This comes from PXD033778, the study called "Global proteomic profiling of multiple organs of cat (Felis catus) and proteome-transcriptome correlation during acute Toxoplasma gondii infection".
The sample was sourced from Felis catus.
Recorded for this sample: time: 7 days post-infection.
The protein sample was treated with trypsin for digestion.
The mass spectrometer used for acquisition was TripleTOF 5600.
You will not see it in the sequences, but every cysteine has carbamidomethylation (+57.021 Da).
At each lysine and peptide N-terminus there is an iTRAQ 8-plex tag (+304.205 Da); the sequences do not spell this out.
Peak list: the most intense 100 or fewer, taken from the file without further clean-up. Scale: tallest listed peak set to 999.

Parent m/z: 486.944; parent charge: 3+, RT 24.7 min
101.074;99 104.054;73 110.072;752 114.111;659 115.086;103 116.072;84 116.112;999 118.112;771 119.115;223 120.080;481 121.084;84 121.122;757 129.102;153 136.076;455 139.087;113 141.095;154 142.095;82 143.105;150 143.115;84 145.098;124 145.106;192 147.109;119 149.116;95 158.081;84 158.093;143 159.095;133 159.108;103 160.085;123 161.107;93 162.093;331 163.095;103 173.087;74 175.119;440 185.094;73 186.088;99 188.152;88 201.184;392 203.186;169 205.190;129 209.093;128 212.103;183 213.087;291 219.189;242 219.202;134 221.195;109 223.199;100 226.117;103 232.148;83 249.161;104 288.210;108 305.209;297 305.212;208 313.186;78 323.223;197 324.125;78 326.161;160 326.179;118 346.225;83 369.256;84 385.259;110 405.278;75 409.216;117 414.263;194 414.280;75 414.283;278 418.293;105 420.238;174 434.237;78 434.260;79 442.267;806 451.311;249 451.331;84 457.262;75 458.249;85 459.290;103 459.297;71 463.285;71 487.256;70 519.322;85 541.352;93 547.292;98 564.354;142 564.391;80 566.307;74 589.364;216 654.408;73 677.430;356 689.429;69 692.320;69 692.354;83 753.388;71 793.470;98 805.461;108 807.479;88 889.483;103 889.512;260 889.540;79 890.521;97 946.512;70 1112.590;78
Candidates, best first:
1. HQPDLIYLR: 95%
Formula: C60[13C]7H107N18[15N]O17
Explained intensity: 41%
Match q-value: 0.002
Species: Felis catus
Observed mass: 1457.810 Da
Order not fixed by the main ion series: P3-D4, I6-L8
Explained peaks: tag reporter = 116.112; b1 = 442.267; tag reporter = 118.112; tag reporter = 121.122; imm. H = 110.072; tag reporter = 114.111; imm. Y = 136.076; y1 = 175.119; y5 = 677.430; y7 = 889.512; tag reporter = 119.115; whole tag = 305.212; y1-NH3 = 158.093; y4 = 564.354; y7 iso1 = 890.521; y3-NH3 = 434.237; a1 = 414.280